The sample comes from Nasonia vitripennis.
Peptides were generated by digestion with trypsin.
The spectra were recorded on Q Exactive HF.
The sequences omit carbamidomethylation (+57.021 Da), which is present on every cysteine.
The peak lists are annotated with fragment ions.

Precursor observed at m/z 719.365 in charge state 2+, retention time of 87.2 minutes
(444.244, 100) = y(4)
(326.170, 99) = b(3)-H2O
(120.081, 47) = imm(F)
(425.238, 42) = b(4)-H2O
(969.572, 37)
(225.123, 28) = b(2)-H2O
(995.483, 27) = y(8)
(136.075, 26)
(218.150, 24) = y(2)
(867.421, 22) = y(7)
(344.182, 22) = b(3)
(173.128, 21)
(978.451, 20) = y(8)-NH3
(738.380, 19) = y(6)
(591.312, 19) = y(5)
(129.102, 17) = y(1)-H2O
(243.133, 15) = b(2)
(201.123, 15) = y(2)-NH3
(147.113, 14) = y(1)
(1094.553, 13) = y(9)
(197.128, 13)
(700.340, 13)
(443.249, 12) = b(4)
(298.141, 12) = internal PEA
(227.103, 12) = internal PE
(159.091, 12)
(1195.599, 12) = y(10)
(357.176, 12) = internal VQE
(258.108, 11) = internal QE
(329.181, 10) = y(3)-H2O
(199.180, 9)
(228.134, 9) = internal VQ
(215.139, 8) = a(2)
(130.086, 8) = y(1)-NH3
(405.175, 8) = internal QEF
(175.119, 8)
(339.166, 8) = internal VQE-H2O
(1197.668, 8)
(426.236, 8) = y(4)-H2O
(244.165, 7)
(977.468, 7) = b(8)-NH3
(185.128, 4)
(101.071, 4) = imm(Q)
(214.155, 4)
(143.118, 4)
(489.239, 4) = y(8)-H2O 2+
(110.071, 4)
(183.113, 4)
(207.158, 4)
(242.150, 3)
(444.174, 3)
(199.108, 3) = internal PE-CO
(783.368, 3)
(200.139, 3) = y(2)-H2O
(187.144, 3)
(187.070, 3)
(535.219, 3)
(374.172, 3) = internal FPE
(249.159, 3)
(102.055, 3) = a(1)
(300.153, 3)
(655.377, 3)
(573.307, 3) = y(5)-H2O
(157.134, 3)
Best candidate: (+42.01)-SITVQEFFPEAK, probability 0.99
Modified residues: acetylation on the N-terminus | Chemical formula: C67H100N14O21 | Theoretical neutral mass: 1436.7187 Da | Cleavages seen: 9 of 11 | From protein: Menorin-like domain-containing protein (100115541, A0A7M7ILL9) | Residues: 21-32